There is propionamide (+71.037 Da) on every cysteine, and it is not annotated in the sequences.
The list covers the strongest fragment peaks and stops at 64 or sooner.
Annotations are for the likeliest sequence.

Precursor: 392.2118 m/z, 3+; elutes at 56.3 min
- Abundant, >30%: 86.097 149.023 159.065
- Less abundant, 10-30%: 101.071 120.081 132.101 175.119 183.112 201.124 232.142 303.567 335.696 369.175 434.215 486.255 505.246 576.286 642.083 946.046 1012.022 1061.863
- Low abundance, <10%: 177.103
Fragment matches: {"imm(L/I)": 86.097, "y3+": 434.215, "y4+": 505.246, "y5+": 576.286, "y2+": 232.142, "b5+": 486.255, "y1+": 175.119, "int. IS-H2O": 183.112, "int. IS": 201.124}
Call: VADISLAAW[Oxidation]GR
Match probability: 90%
Other candidates: nothing close
Formula: C52H83N15O16; Calculated monoisotopic mass: 1173.6142 Da; Error: -0.6 ppm; Cleavages seen: 6 of 10; Protein match: Adenosylhomocysteinase (AHCY, Q3MHL4); Location: 9-19; Order taken from the database: V1-S5

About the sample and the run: Organism of origin: Bos taurus. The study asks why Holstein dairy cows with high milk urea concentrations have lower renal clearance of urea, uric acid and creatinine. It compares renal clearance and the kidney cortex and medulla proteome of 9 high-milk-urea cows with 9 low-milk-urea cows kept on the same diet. Sample conditions: strain: German Holstein; material: kidney cortex and medulla; medium: total mixed ration, 15% crude protein. The proteins had been digested by trypsin. Instrument for these spectra: Q Exactive HF.